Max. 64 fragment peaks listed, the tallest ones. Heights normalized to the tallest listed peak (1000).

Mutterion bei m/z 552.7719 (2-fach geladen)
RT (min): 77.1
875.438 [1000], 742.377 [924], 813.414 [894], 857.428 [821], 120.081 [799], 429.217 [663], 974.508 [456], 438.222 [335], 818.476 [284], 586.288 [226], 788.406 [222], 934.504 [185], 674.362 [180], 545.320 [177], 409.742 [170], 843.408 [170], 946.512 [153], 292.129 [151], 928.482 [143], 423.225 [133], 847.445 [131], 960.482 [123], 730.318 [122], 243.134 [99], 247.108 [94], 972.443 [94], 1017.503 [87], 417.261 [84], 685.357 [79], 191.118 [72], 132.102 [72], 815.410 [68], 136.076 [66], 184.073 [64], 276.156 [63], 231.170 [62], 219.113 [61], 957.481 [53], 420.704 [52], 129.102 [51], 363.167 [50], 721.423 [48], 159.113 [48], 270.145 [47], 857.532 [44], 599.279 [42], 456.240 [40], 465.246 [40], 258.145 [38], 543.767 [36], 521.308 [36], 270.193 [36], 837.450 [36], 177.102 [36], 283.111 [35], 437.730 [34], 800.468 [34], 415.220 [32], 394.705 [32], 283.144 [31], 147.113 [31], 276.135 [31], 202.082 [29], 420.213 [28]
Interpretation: SGFAGVYFEK
Conf.: 0.99
PTMs: none
Theoretical neutral mass: 1103.5288 Da
Explained intensity: 36%
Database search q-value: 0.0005
Observed mass: 1103.529 Da
Identified fragments:
875.438 [1000] <unassigned>, 742.377 [924] <y6>, 813.414 [894] <y7>, 857.428 [821] <unassigned>, 120.081 [799] <imm. F>, 429.217 [663] <unassigned>, 974.508 [456] <unassigned>, 438.222 [335] <unassigned>, 818.476 [284] <unassigned>, 586.288 [226] <y4>, 788.406 [222] <unassigned>, 934.504 [185] <unassigned>, 674.362 [180] <unassigned>, 545.320 [177] <unassigned>, 409.742 [170] <unassigned>, 843.408 [170] <unassigned>, 946.512 [153] <unassigned>, 292.129 [151] <b3>, 928.482 [143] <unassigned>, 423.225 [133] <y3>, 847.445 [131] <unassigned>, 960.482 [123] <y8>, 730.318 [122] <unassigned>, 243.134 [99] <unassigned>, 247.108 [94] <unassigned>, 972.443 [94] <unassigned>, 1017.503 [87] <y9>, 417.261 [84] <unassigned>, 685.357 [79] <y5>, 191.118 [72] <unassigned>, 132.102 [72] <unassigned>, 815.410 [68] <unassigned>, 136.076 [66] <imm. Y>, 184.073 [64] <unassigned>, 276.156 [63] <y2>, 231.170 [62] <unassigned>, 219.113 [61] <unassigned>, 957.481 [53] <unassigned>, 420.704 [52] <unassigned>, 129.102 [51] <y1-H2O>, 363.167 [50] <b4>, 721.423 [48] <unassigned>, 159.113 [48] <unassigned>, 270.145 [47] <unassigned>, 857.532 [44] <unassigned>, 599.279 [42] <unassigned>, 456.240 [40] <unassigned>, 465.246 [40] <unassigned>, 258.145 [38] <y2-H2O>, 543.767 [36] <precursor-H2O²⁺>, 521.308 [36] <unassigned>, 270.193 [36] <unassigned>, 837.450 [36] <unassigned>, 177.102 [36] <unassigned>, 283.111 [35] <unassigned>, 437.730 [34] <unassigned>, 800.468 [34] <unassigned>, 415.220 [32] <unassigned>, 394.705 [32] <unassigned>, 283.144 [31] <unassigned>, 147.113 [31] <y1>, 276.135 [31] <internal GFA>, 202.082 [29] <unassigned>, 420.213 [28] <unassigned>
Looks chimeric with: RLFQENSVL, charge 2, m/z 553.30; its peaks: y1 = 132.102; y2 = 231.170; b2 = 270.193; b3 = 417.261; b4 = 545.320; b5 = 674.362; b6 = 788.406; b7 = 875.438; b8 = 974.508

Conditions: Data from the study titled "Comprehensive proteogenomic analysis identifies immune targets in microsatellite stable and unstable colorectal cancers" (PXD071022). Species sampled: Homo sapiens. Sample details: material: primary tumor tissue (colon); clinical group: gastrointestinal stromal tumor; extract: HLA class I peptides (W6/32 immunoprecipitation). Peptides analyzed as is, no protease digest. Data were collected on Orbitrap Ascend.